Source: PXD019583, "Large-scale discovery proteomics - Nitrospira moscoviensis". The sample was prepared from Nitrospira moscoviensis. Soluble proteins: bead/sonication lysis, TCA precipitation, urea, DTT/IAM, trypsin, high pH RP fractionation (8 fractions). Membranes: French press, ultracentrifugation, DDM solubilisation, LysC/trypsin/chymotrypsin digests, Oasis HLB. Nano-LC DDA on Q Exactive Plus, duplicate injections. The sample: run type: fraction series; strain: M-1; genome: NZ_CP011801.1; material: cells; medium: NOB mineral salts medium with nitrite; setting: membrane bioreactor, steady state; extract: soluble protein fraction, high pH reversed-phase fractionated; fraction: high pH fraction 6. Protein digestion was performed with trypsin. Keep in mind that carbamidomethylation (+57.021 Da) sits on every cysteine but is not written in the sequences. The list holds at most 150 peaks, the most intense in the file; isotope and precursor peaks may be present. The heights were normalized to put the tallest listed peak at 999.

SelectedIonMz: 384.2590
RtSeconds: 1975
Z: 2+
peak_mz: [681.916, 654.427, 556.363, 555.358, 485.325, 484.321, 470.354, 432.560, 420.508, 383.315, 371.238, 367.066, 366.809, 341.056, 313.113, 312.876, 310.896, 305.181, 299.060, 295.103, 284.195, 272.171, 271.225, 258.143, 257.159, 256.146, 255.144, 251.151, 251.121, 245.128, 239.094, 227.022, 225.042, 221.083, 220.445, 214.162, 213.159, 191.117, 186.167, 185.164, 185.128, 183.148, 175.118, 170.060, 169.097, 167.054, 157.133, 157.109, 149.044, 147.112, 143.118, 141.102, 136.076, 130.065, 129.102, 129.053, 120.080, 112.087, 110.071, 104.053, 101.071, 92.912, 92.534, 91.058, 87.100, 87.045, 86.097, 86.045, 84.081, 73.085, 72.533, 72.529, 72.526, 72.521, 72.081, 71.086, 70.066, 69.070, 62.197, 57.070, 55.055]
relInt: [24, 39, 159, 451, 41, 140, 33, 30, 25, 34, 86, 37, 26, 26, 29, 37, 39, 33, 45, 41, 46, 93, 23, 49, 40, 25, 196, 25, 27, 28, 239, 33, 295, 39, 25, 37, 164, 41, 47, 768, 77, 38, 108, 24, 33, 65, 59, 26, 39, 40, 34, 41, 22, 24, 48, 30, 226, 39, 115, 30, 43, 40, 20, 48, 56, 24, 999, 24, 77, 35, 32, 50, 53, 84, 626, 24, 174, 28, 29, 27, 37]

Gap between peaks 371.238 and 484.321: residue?
Observed difference: 113.083. Matching residue: leucine or isoleucine (L/I). Residue mass: 113.084.

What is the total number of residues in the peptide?
It has 7 residues.

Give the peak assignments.
| m/z | ion |
|---|---|
| 175.118 | y1 +R |
| 272.171 | y2 +P |
| 371.238 | y3 +V |
| 484.321 | y4 +I |
| 555.358 | y5 +A |
| 654.427 | y6 +V |
| 213.159 | b2 +LV |
| 284.195 | b3 +A |
| 157.109 | y1-H2O |
| 255.144 | y2-NH3 |
| 185.164 | a2 |
| 157.133 | internal AI-CO |
| 185.128 | internal AI |
| 70.066 | immonium P |
| 72.081 | immonium V |
| 86.097 | immonium L/I |
| 112.087 | immonium R-NH3 |
| 87.100 | immonium L/I M+1 |
| 186.167 | a2 M+1 |
| 214.162 | b2 M+1 |
| 256.146 | y2-NH3 M+1 |
| 485.325 | y4 M+1 |
| 556.363 | y5 M+1 |

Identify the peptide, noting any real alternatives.
1) LVAIVPR, 99%

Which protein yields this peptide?
Hydrogenase maturation protein (hypE, A0A088NNR9), residues 303 to 309.

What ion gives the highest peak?
The ion observed at m/z 86.097 is immonium L/I. It represents the immonium ion of leucine or isoleucine.